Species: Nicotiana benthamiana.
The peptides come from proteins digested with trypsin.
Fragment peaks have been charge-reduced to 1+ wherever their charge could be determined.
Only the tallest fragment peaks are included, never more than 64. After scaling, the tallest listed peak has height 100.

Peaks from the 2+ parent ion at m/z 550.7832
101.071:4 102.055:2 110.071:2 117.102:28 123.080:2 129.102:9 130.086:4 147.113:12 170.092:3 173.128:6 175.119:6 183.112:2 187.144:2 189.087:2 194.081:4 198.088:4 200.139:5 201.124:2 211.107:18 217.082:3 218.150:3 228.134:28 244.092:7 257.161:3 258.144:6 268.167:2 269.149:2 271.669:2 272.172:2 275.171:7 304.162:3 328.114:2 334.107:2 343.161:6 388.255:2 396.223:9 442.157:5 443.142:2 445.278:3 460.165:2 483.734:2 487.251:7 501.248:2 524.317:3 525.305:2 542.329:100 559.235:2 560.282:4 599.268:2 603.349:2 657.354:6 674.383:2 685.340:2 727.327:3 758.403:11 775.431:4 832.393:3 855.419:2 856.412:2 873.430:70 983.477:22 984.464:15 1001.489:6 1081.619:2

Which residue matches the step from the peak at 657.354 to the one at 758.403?
Taking the difference yields 101.049, in agreement with threonine (T), residue mass 101.048.

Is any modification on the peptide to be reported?
Modifications to report: none.

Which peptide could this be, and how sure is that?
VQDTDPGLQK
Assignment confidence: 0.99
Other contenders: n/a

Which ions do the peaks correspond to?
542.329 (y5+); 873.430 (y8+); 228.134 (b2+); 983.477 (y9-H2O+); 211.107 (b2-NH3+); 984.464 (y9-NH3+); 147.113 (y1+); 758.403 (y7+); 129.102 (y1-H2O+); 396.223 (internal PGLQ); 244.092 (internal QD); 275.171 (y2+); 1001.489 (y9+); 258.144 (y2-NH3+); 657.354 (y6+); 343.161 (b3+); 200.139 (a2+); 130.086 (y1-NH3+); 101.071 (Imm-Q); 257.161 (y2-H2O+); 217.082 (internal DT); 445.278 (y4+); 501.248 (y9++); 525.305 (y5-NH3+); 856.412 (y8-NH3+); 189.087 (internal DT-CO); 388.255 (y3+); 268.167 (internal PGL); 559.235 (b5+); 855.419 (y8-H2O+); 460.165 (internal QDTD); 271.669 (y5++)

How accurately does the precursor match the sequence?
The m/z calculates to 550.7828, so the error is +0.8 ppm.

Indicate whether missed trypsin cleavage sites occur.
None present.

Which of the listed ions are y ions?
y1, y2, y3, y4, y5, y6, y7, y8 and y9.

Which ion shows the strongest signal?
That peak, m/z 542.329, is y5+: the last 5 residues (PGLQK), charge 1+.